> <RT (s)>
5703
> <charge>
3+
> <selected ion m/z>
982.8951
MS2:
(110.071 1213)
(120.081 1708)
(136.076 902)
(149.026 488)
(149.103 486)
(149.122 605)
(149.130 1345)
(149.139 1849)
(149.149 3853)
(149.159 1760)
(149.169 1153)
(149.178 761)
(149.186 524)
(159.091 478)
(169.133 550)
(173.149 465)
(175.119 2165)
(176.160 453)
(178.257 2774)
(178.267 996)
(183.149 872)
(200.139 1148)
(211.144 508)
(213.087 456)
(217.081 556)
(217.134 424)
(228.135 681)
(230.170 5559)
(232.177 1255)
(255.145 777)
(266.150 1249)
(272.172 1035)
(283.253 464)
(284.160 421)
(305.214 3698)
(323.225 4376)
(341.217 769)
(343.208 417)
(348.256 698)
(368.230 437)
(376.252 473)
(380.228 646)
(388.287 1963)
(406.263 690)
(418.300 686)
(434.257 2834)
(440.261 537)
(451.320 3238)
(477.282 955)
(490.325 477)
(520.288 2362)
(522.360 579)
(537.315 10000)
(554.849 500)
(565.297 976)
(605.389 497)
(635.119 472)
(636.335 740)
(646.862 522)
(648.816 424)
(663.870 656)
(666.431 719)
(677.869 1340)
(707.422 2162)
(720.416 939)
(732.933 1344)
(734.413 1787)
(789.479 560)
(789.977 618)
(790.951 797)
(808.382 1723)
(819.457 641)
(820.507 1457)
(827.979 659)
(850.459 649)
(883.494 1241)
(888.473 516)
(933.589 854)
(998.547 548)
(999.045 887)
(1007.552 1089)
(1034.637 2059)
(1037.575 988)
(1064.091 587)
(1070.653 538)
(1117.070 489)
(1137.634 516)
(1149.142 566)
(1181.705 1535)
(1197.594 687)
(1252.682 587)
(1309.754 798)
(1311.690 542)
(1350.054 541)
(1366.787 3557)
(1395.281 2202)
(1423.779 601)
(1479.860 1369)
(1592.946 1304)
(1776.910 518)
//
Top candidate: [TMTpro]-EMAGDNK[TMTpro]LLGQFTLIGIPPAPR
Chance of being right: 99%
Alternative assignments: -
PTMs: a TMTpro tag on the N-terminus and a TMTpro tag on K7
Chemical formula: C121[13C]14H222N30[15N]4O36S
Mass error: -0.8 ppm
Cleavages seen: 19 of 21
From protein: Stress-70 protein, mitochondrial (Hspa9, P38647)
Species: Mus musculus
Neutral mass: 2945.663 Da
Residues whose order the peaks leave open: G4-D5, N6-K7
Annotated peaks:
537.315: y5
305.214: tag ion
1366.787: y13
434.257: b1
520.288: y5-NH3
175.119: y1
707.422: y7
1034.637: y10
734.413: b8++
808.382: b5
120.081: imm(F)
1181.705: y11
820.507: y8
1479.860: y14
677.869: b7++
1592.946: y15
266.150: int PPA
883.494: b11++
1007.552: b13++
272.172: y2
565.297: b2
999.045: b13-NH3++
183.149: int IP-CO
933.589: y9
1309.754: y12
790.951: b9++
255.145: y2-NH3
636.335: b3
406.263: a1
819.457: b10++
1064.091: b14++
1149.142: b16++
998.547: b13-H2O++
440.261: y4
211.144: int IP
343.208: y3

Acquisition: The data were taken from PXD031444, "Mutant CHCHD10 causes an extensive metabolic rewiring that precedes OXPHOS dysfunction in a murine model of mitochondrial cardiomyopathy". Sample origin: Mus musculus. Conditions of this sample: material: heart. The protease here was trypsin. Acquisition details: instrument Orbitrap Fusion Lumos, fragmentation HCD.